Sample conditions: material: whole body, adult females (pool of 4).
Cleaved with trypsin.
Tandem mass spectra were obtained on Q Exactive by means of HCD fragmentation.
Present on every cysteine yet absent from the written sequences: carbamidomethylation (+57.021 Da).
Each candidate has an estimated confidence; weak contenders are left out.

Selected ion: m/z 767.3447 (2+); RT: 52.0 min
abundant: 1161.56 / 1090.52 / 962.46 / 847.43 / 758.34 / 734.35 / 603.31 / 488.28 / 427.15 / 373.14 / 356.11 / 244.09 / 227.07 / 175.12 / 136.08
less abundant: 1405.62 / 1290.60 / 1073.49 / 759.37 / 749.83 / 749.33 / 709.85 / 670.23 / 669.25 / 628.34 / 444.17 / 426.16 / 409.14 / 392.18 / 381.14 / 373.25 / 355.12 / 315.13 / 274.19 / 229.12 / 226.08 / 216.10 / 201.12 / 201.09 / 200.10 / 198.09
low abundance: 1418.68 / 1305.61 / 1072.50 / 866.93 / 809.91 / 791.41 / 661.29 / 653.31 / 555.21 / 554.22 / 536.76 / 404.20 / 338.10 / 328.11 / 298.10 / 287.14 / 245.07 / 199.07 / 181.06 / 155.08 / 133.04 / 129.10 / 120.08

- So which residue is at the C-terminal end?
  Arginine, i.e. R.

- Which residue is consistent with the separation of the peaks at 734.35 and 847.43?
  The interval measures 113.08 and matches leucine or isoleucine (L/I), residue mass 113.08.

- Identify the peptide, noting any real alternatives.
  - QDEAQDLMDDVVR	0.99

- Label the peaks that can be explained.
  precursor-18^2+ (758.34), y8 (962.46), y6 (734.35), y7 (847.43), b3-17 (356.11), y9 (1090.52), b2 (244.09), y10 (1161.56), y5 (603.31), y1 (175.12), y4 (488.28), b4-17 (427.15), b2-17 (227.07), b3 (373.14), internal DL-28 (201.12), y3 (373.25), y9-17 (1073.49), y11 (1290.60), b4-18 (426.16), b2-18 (226.08), internal DL (229.12), b4 (444.17), b6-17 (670.23), b3-18 (355.12), internal EA (201.09), a2 (216.10), y2 (274.19), internal AQD (315.13), b6-18 (669.25), y12 (1405.62), internal AQ (200.10), b5-17 (555.21), y9-18 (1072.50), b5-18 (554.22), y9-18^2+ (536.76)